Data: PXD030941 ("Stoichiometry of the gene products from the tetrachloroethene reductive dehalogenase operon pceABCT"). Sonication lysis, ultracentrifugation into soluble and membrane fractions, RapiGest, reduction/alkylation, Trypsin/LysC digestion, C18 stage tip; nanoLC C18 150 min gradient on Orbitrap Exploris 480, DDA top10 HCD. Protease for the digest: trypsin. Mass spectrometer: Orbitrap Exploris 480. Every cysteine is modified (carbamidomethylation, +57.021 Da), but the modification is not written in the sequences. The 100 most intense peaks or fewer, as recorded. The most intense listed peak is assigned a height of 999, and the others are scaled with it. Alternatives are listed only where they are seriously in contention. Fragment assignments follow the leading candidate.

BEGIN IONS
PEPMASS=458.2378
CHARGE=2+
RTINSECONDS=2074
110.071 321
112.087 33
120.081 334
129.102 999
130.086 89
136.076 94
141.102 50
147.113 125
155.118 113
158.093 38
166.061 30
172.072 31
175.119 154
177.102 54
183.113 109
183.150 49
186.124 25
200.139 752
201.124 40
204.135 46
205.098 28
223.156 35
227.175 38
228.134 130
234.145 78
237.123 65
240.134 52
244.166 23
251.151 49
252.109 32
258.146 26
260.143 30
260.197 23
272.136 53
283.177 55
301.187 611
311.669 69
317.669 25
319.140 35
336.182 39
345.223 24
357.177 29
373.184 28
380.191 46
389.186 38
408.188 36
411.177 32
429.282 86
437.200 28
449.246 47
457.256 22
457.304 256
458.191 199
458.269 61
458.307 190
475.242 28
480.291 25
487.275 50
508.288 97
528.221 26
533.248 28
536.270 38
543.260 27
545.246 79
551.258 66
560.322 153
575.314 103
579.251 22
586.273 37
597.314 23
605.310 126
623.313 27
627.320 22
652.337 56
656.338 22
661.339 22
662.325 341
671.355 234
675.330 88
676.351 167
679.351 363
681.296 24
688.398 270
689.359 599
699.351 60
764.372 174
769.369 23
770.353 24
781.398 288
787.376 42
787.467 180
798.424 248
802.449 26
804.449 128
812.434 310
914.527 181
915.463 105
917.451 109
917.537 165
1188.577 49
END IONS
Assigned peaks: 679.351 = b6; 662.325 = b6-NH3; 120.081 = immonium F; 110.071 = immonium H; 605.310 = b5-NH3; 915.463 = prec; 508.288 = b4; 545.246 = y5; 311.669 = b5++; 237.123 = y2; 240.134 = b2-H2O; 787.376 = y7; 408.188 = y4; 528.221 = y5-NH3; 258.146 = b2; 480.291 = a4; 770.353 = y7-NH3; 769.369 = y7-H2O; 661.339 = b6-H2O
Suggested sequence: KEIHNGFA (confidence 0.99)
Modifications: none; Molecular formula: C41H62N12O12; Calculated monoisotopic mass: 914.4610 Da; Mass error: +0.0 ppm; Matched intensity: 19%; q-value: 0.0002; Neutral mass: 914.461 Da; Termini: one end was not made by the enzyme; Residues the ladder does not order: F7-A8